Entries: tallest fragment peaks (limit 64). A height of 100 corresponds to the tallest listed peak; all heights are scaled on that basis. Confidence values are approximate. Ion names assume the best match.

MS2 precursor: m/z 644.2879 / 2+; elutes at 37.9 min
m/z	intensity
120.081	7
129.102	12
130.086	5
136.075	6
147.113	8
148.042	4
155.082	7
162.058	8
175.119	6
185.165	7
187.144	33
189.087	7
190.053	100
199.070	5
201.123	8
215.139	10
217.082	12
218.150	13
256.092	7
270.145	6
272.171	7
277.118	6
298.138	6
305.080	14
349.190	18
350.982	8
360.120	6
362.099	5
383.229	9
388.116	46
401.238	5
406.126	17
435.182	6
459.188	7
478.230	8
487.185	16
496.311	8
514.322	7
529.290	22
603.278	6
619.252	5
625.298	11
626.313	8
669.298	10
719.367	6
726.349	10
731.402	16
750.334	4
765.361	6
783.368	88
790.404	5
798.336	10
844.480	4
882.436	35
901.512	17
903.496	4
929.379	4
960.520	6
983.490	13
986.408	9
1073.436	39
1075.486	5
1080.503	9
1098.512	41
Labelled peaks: 147.113 y1 +K; 218.150 y2 +A; 349.190 y3 +M; 478.230 y4 +E; 625.298 y5 +F; 726.349 y6 +T; 783.368 y7 +G; 882.436 y8 +V; 983.490 y9 +T; 1098.512 y10 +D; 190.053 b1 +[+42.0106]-M[+15.9949]; 305.080 b2 +D; 406.126 b3 +T; 129.102 y1-18; 130.086 y1-17; 201.123 y2-17; 765.361 y7-18; 1080.503 y10-18; 388.116 b3-18; 487.185 b4-18; 162.058 a1; 189.087 internal-DT-28; 199.070 internal-DT-18; 217.082 internal-DT; 277.118 internal-FE; 120.081 Imm-F
Best candidate: [+42.0106]-M[+15.9949]DTVGTFEMAK (prob. 0.90)
Elemental formula: C54H86N12O20S2 | Precursor mass error: +7.0 ppm | Backbone bonds with an ion: 10 of 10 | Protein: GMP reductase 2 (GMPR2, Q9P2T1) | Protein positions: 55-65 | Taxon: Homo sapiens | Residues the ladder does not order: none

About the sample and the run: The sample analysed here came from Homo sapiens. The fragments were produced by HCD.